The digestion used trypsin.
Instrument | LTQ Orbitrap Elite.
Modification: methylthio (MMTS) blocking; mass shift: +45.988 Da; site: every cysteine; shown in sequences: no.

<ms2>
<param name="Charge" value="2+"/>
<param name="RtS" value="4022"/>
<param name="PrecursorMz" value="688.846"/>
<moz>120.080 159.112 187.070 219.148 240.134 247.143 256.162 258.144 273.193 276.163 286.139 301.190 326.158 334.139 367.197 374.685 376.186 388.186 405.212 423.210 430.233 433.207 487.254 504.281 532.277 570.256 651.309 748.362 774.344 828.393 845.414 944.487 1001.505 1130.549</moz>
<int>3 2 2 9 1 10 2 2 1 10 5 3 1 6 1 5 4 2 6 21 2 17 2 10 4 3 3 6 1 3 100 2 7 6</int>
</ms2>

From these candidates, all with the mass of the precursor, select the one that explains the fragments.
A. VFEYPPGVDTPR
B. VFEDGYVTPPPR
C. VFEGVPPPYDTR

Pick C, VFEGVPPPYDTR. Matched b and y ions: 4 for A, 4 for B and 13 for C.

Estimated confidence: confident, 99%
Peaks accounted for: 120.080 [imm(F)]; 187.070 [int(EG)]; 219.148 [a2]; 247.143 [b2]; 276.163 [y2]; 286.139 [int(EGV)]; 334.139 [int(FEG)]; 374.685 [y6 2+]; 376.186 [b3]; 405.212 [a4]; 423.210 [y7 2+]; 433.207 [b4]; 504.281 [a5]; 532.277 [b5]; 570.256 [int(PPPYD)]; 651.309 [y5]; 748.362 [y6]; 828.393 [y7-NH3]; 845.414 [y7]; 944.487 [y8]; 1001.505 [y9]; 1130.549 [y10]